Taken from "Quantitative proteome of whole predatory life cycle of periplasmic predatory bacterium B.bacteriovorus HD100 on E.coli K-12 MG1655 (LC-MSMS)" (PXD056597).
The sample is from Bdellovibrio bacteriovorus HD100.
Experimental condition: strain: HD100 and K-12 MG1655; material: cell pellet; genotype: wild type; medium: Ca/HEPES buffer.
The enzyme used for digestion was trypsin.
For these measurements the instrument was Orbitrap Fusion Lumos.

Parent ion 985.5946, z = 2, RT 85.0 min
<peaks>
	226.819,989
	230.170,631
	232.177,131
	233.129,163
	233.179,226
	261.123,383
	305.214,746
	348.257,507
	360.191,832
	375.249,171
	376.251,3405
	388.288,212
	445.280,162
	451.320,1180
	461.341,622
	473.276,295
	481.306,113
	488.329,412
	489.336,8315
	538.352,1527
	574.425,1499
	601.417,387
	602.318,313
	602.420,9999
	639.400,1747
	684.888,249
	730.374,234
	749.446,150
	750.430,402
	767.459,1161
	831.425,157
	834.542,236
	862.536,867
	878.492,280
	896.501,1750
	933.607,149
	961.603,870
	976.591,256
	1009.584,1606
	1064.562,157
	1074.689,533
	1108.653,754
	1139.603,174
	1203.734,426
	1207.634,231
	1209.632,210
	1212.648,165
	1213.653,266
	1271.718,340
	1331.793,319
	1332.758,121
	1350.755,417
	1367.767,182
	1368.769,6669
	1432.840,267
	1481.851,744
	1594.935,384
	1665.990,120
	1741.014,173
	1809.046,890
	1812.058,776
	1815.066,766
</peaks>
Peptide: (tmtpro)-ALIPYVIEQTSK(tmtpro) (prob. 0.99)
Error: +0.1 ppm
Organism: Bdellovibrio bacteriovorus
Observed mass: 1969.175 Da
Order taken from the database: none
Peak assignments: int. PY-CO at 233.129, int. PY at 261.123, whole tag at 305.214, a1 at 348.257, int. PYV at 360.191, b1 at 376.251, y1 at 451.320, a2 at 461.341, int. IPYV at 473.276, b2 at 489.336, y2 at 538.352, a3 at 574.425, int. PYVIE at 602.318, b3 at 602.420, y3 at 639.400, y9++ at 684.888, int. PYVIEQ at 730.374, y4-H2O at 749.446, y4-NH3 at 750.430, y4 at 767.459, a5 at 834.542, b5 at 862.536, y5-H2O at 878.492, y5 at 896.501, a6 at 933.607, b6 at 961.603, prec-H2O++ at 976.591, y6 at 1009.584, b7 at 1074.689, y7 at 1108.653, b8 at 1203.734, y8 at 1271.718, b9 at 1331.793, y9-H2O at 1350.755, y9 at 1368.769, b10 at 1432.840, y10 at 1481.851, y11 at 1594.935